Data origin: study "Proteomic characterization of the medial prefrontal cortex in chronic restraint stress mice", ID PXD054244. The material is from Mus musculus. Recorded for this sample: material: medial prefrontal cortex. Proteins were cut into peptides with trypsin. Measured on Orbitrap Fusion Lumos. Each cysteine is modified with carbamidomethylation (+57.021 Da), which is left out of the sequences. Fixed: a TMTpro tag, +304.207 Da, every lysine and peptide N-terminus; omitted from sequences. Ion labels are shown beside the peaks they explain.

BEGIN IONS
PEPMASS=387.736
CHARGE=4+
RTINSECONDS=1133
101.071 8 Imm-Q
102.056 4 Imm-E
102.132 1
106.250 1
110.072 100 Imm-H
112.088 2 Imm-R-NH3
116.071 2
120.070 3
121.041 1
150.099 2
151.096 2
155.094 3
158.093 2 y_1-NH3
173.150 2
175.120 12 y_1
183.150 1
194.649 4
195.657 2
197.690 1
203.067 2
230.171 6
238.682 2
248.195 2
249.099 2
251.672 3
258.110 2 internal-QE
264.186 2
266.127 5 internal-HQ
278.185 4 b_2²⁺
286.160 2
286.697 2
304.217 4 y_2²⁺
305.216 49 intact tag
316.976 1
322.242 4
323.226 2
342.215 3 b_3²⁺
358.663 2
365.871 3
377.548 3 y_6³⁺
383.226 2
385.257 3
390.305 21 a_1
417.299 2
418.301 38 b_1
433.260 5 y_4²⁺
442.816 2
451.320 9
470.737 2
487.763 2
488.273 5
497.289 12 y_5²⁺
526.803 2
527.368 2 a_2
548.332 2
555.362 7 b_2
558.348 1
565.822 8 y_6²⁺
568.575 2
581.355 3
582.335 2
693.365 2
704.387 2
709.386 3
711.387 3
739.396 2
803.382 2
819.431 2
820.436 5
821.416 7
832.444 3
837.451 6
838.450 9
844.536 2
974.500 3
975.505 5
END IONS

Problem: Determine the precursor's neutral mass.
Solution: Evaluating 4 × (m/z − 1.00728) gives 1546.915 Da.

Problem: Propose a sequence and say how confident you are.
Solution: IHQEEKR, probability 0.90

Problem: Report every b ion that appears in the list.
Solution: b1, b2 and b3.

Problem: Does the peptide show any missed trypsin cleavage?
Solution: Yes, 1: after K6.

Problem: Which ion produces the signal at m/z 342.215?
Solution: The ion b_3²⁺ gives the peak at m/z 342.215; it corresponds to the first 3 residues (IHQ), charge 2+.

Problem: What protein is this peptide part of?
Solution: Septin-8 (Septin8, Q8CHH9), residues 376 to 382.